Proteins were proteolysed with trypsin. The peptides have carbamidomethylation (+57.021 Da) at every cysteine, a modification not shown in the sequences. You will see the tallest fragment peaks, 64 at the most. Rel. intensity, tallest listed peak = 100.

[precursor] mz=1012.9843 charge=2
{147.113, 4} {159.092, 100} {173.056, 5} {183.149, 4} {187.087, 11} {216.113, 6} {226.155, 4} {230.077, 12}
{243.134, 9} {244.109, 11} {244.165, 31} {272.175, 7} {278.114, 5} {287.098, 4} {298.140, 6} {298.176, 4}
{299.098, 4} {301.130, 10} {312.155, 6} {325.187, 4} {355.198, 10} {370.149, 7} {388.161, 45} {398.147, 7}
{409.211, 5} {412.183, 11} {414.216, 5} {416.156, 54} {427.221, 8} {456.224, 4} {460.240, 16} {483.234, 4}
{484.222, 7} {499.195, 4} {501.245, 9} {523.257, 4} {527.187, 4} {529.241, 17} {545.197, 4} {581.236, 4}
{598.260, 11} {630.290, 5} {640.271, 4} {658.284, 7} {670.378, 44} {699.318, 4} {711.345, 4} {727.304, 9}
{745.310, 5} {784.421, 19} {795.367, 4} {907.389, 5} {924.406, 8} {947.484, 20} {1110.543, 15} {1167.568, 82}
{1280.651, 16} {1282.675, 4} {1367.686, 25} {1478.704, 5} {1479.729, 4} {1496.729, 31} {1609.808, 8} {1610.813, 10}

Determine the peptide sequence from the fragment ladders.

The precursor, m/z 1012.9843 with charge state 2+, has neutral mass 2023.954 Da.

Take water plus a proton (19.018) as the start and read the y series from the C-terminus:
y1 147.113: +128.095 = K
y2 244.165: +97.052 = P
y4 460.240: +216.075 = perhaps D + T, or E + S (order unknown)
y6 670.378: +210.138 = perhaps L/I + P (order unknown)
y7 784.421: +114.043 = N
y8 947.484: +163.063 = Y
y9 1110.543: +163.059 = Y
y10 1167.568: +57.025 = G
y11 1280.651: +113.083 = L/I
y12 1367.686: +87.035 = S
y13 1496.729: +129.043 = E
y14 1609.808: +113.079 = L/I
MH+ minus the last y ion: 415.15 = a stretch that the mass alone does not identify

b series, N-terminal end first, starting from the mass of a proton (1.007):
b2 173.056: +172.049 = perhaps D + G (order unknown)
b3 230.077: +57.021 = G
b4 416.156: +186.079 = W
b5 529.241: +113.085 = L/I
b6 658.284: +129.043 = E
b7 745.310: +87.026 = S

Reading, N- to C-terminus: [172.049]GWLESLGYYN[210.138][216.075]PK (unresolved stretches are given as masses). Each L may be isoleucine.

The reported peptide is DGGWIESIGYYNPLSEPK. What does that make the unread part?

Gap 172.049 -> DG (172.048)
Gap 210.138 -> PL (210.137)
Gap 216.075 -> SE (216.075)
Whole peptide: calculated 2023.953 Da, measured 2023.954.

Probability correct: 99%
Fragment ions: 147.113 y1; 244.165 y2; 460.240 y4; 670.378 y6; 784.421 y7; 947.484 y8; 1110.543 y9; 1167.568 y10; 1280.651 y11; 1367.686 y12; 1496.729 y13; 1609.808 y14; 173.056 b2; 230.077 b3; 416.156 b4; 529.241 b5; 658.284 b6; 745.310 b7; 226.155 y2-H2O; 355.198 y3-H2O; 1478.704 y13-H2O; 398.147 b4-H2O; 640.271 b6-H2O; 727.304 b7-H2O; 388.161 a4; 501.245 a5; 630.290 a6; 216.113 internal-GW-CO; 243.134 internal-IE; 244.109 internal-GW; 278.114 internal-YN; 298.176 internal-PLS; 301.130 internal-GGW; 325.187 internal-NPL; 414.216 internal-GGWI; 427.221 internal-PLSE; 159.092 immonium W; 1479.729 y13-H2O M+1; 1610.813 y14 M+1